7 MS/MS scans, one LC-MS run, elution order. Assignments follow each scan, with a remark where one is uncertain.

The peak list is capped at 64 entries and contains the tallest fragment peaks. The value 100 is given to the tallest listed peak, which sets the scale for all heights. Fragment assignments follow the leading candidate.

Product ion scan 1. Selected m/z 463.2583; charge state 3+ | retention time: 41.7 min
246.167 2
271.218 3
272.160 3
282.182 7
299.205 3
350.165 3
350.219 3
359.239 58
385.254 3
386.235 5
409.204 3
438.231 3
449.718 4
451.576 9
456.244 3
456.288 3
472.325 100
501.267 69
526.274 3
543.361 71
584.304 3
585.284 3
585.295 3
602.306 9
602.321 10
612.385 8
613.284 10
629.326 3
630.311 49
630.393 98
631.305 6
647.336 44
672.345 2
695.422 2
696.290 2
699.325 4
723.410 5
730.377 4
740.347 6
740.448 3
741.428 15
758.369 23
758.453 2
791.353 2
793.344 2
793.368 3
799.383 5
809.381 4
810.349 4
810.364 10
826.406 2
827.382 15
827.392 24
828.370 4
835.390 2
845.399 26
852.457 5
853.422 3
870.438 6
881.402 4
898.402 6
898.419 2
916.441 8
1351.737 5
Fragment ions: 359.24 is y3 +IAR, 472.33 is y4 +L, 543.36 is y5 +A, 630.39 is y6 +S, 758.45 is y7 +Q, 299.21 is b2 +K[Carbamidomethyl]L, 386.24 is b3 +S, 501.27 is b4 +D, 630.31 is b5 +E, 758.37 is b6 +Q, 845.40 is b7 +S, 916.44 is b8 +A, 612.39 is y6-H2O, 740.45 is y7-H2O, 741.43 is y7-NH3, 282.18 is b2-NH3, 613.28 is b5-NH3, 827.39 is b7-H2O, 828.37 is b7-NH3, 898.42 is b8-H2O, 449.72 is b8-H2O^2+, 730.38 is a6, 272.16 is int SAL
Peptide candidates: {"K[Carbamidomethyl]LSDEQSALIAR": "55%", "[Carbamidomethyl]-KLSDEQSALIAR": "15%"}
Localization is not certain.

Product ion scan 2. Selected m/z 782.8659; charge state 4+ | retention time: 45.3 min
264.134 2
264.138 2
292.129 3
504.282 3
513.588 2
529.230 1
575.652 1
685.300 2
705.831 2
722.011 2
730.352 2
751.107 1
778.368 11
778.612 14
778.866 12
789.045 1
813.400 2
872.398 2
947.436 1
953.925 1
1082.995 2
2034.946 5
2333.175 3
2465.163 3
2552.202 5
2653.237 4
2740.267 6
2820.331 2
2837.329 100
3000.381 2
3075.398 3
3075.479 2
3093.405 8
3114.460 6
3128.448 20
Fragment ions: 504.28 is y4, 2034.95 is y18, 722.01 is y19^3+ +E, 2465.16 is y22 +TTV, 2552.20 is y23 +S, 2653.24 is y24 +T, 2740.27 is y25 +S, 2837.33 is y26 +P, 3000.38 is y27 +Y, 292.13 is b2 +QY, 2820.33 is y26-NH3, 947.44 is b9-H2O, 264.13 is a2, 778.37 is precursor-H2O^4+, 778.61 is precursor-NH3^4+, 3128.45 is precursor, 778.87 is precursor-NH3^4+ isotope
Peptide candidates: {"QYPSTSTTVEGHTDSVGTDAYNQK[Carbamidomethyl]LSER": "20%", "QYPSTSTTVEGH[Carbamidomethyl]TDSVGTDAYNQKLSER": "10%"}
Localization is not certain.

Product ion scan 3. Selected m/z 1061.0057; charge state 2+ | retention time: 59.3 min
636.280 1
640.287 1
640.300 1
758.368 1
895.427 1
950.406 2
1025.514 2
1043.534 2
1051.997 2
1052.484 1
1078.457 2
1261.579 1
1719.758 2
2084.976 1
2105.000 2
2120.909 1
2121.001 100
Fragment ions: 636.28 is y6, 950.41 is y9 +DAQ, 1078.46 is y10 +Q, 758.37 is b7, 1043.53 is b10 +TAI, 640.30 is b6-NH3, 1025.51 is b10-H2O, 1052.00 is precursor-H2O^2+, 1052.48 is precursor-NH3^2+, 2121.00 is precursor
Peptide candidates: {"QTADQLTTAIQDAQN[Deamidated]DSATK": "55%"}

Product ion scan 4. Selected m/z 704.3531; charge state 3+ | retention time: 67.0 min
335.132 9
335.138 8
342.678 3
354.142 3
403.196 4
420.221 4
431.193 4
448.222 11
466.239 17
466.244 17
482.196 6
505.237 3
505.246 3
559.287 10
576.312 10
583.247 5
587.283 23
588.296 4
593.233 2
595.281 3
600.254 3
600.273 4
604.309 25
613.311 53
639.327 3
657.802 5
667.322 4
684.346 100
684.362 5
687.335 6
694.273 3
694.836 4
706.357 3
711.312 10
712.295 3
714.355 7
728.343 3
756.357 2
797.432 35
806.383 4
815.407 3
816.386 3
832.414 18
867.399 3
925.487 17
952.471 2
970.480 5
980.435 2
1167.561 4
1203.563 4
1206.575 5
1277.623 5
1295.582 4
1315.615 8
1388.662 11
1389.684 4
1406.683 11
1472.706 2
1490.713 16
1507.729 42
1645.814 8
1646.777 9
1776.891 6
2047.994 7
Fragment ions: 466.24 is y3 +YQR, 613.31 is y4 +F, 684.35 is y5 +A, 342.68 is y5^2+, 797.43 is y6 +L, 925.49 is y7 +Q, 1406.68 is y12, 1507.73 is y13 +T, 832.41 is y15^2+ +GV, 1776.89 is y16 +I, 970.48 is y17^2+ +Y, 335.13 is b3 +GNY, 448.22 is b4 +I, 505.24 is b5 +G, 604.31 is b6 +V, 1645.81 is b16, 667.32 is y5-NH3, 1490.71 is y13-NH3, 1646.78 is y15-NH3, 431.19 is b4-NH3, 587.28 is b6-NH3, 687.34 is b7-H2O, 815.41 is b8-H2O, 816.39 is b8-NH3, 420.22 is a4, 576.31 is a6, 354.14 is int QAN[Ammonia-loss]G
Peptide candidates: {"GNYIGVTQAN[Ammonia-loss]GQQLAFYQR": "50%", "GNYIGVTQANGQ[Ammonia-loss]QLAFYQR": "20%"}
Localization is not certain.

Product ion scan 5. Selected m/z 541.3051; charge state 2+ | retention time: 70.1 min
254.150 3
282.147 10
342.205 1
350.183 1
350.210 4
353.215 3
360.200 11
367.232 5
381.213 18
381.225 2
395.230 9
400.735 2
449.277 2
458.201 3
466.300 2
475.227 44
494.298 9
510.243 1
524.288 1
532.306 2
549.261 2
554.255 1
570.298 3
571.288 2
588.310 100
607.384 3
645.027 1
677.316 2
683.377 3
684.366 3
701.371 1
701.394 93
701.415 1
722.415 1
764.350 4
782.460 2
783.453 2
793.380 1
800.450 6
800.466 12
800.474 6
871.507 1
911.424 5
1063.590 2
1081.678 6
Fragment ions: 360.20 is y3 +ANR, 475.23 is y4 +D, 588.31 is y5 +L, 701.39 is y6 +L, 800.47 is y7 +V, 400.74 is y7^2+, 871.51 is y8 +A, 282.15 is b3 +N[Ammonia-loss]LA, 381.21 is b4 +V, 494.30 is b5 +L, 607.38 is b6 +L, 722.42 is b7 +D, 458.20 is y4-NH3, 570.30 is y5-H2O, 571.29 is y5-NH3, 683.38 is y6-H2O, 684.37 is y6-NH3, 782.46 is y7-H2O, 254.15 is a3, 466.30 is a5, 532.31 is precursor-H2O^2+, 342.21 is int LLD
Peptide candidates: {"N[Ammonia-loss]LAVLLDANR": "75%"}

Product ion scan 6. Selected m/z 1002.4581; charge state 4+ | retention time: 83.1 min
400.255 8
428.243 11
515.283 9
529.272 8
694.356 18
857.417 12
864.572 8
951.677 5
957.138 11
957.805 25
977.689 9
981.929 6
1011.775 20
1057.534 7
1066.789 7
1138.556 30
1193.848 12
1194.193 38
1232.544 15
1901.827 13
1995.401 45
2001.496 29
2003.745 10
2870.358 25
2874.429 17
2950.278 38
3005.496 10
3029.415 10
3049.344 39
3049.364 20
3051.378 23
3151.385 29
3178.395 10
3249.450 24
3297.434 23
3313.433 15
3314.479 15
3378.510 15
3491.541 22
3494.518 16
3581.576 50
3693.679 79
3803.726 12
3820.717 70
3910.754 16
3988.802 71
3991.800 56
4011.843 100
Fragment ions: 694.36 is y5, 857.42 is y6 +Y, 1057.53 is y8 +VT, 529.27 is y8^2+, 3178.40 is y25, 3249.45 is y26 +A, 3378.51 is y27 +E, 1193.85 is y29^3+ +SN, 3820.72 is y31 +QI, 977.69 is y32^4+ +S, 428.24 is b4, 515.28 is b5 +S, 2950.28 is b25, 3049.34 is b26 +V, 3313.43 is b28 +TY, 3803.73 is y31-NH3, 1901.83 is y31-H2O^2+, 400.26 is a4, 1194.19 is y29^3+ isotope
Peptide candidates: {"VSQISNEAFENDNHQFEFHPSFDMVVTYNQYIR[Deamidated]": "40%", "VSQISNEAFENDNHQFEFHPSFDMVVTYN[Deamidated]QYIR": "25%", "VSQISNEAFENDNHQFEFHPSFDMVVTYNQ[Deamidated]YIR": "5%"}
Localization is not certain.

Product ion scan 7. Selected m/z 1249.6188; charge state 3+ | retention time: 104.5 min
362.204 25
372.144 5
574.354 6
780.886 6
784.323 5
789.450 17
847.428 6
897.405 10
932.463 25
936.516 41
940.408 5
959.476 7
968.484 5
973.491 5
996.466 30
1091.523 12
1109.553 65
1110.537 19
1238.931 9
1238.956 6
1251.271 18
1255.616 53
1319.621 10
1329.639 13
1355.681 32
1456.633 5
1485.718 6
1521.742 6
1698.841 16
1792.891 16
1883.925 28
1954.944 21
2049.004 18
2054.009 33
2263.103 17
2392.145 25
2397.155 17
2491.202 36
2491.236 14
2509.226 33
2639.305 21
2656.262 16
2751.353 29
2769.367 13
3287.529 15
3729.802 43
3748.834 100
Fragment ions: 362.20 is y3 +QSK, 574.35 is y5 +LV, 789.45 is y7 +SQ, 936.52 is y8 +F, 1521.74 is y15, 1792.89 is y18 +VDG, 932.46 is y19^2+ +A, 2049.00 is y21 +NA, 2263.10 is y23 +DV, 2392.15 is y24 +E, 2491.20 is y25 +V, 1319.62 is y26^2+ +F, 2751.35 is y27 +L, 784.32 is b7, 897.41 is b8 +L, 996.47 is b9 +V, 1109.55 is b10 +L, 1355.68 is b12 +FV, 1698.84 is b15 +EDV, 1883.93 is b17 +NA, 1954.94 is b18 +A, 2054.01 is b19 +V, 780.89 is y16-H2O^2+, 959.48 is y20-NH3^2+, 1091.52 is b10-H2O
Peptide candidates: {"NQEPEDALVLFVEDVNAAVDGST[Dehydrated]DGGSVFSQLVQSK": "10%", "NQEPEDALVLFVEDVNAAVDGSTD[Dehydrated]GGSVFSQLVQSK": "10%", "NQEPEDALVLFVEDVNAAVDGS[Dehydrated]TDGGSVFSQLVQSK": "5%", "NQEPEDALVLFVEDVNAAVDGSTDGGS[Dehydrated]VFSQLVQSK": "5%"}
Localization is not certain.

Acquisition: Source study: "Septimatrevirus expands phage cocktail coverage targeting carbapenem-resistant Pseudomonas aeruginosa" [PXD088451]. The digest was prepared with trypsin. Acquisition instrument: timsTOF HT.